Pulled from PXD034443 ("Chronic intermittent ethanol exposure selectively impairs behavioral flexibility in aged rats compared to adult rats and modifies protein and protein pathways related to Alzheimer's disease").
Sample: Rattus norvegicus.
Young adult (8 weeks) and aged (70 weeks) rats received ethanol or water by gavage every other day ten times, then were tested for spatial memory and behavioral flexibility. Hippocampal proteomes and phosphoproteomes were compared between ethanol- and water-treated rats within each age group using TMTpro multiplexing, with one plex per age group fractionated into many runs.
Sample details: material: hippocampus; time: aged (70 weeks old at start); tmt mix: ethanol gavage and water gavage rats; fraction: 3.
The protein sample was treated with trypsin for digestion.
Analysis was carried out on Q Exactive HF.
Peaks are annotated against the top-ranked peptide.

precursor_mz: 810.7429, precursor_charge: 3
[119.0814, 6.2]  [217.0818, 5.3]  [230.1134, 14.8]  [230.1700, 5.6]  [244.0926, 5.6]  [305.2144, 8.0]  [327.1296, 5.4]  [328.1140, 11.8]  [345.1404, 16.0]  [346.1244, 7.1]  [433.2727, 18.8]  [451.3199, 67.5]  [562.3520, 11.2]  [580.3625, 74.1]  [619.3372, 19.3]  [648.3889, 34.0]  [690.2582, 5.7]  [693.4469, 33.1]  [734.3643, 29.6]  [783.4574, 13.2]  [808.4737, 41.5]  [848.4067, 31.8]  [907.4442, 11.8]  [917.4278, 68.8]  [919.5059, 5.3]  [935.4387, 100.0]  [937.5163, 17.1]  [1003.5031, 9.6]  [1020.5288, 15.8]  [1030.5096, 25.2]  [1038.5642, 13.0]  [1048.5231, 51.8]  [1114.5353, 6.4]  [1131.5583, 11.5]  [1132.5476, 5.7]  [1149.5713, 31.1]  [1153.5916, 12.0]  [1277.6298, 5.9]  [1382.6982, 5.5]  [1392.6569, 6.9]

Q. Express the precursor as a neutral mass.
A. Neutral mass = 3 × (m/z − 1.00728) = 2429.207 Da.

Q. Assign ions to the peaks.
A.
451.3199 → y1
580.3625 → y2
693.4469 → y3
808.4737 → y4
937.5163 → y5
1038.5642 → y6
1153.5916 → y7
1382.6982 → y9
433.2727 → b1
619.3372 → b3
734.3643 → b4
848.4067 → b5
935.4387 → b6
1048.5231 → b7
1149.5713 → b8
1277.6298 → b9
1392.6569 → b10
562.3520 → y2-H2O
919.5059 → y5-H2O
917.4278 → b6-H2O
1030.5096 → b7-H2O
1131.5583 → b8-H2O
1132.5476 → b8-NH3
907.4442 → a6
1020.5288 → a7
217.0818 → int. DT
230.1134 → int. TQ
244.0926 → int. QD
327.1296 → int. TQD-H2O
328.1140 → int. DTE-H2O
345.1404 → int. TQD
346.1244 → int. DTE
305.2144 → cleaved tag

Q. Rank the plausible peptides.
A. [TMTpro]-QGEDNSITQDTEDLEK[TMTpro], 99%

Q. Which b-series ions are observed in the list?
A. b1, b3, b4, b5, b6, b7, b8, b9 and b10.

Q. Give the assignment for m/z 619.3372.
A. The ion b3 gives the peak at m/z 619.3372; it corresponds to the first 3 residues (QGE), charge 1+.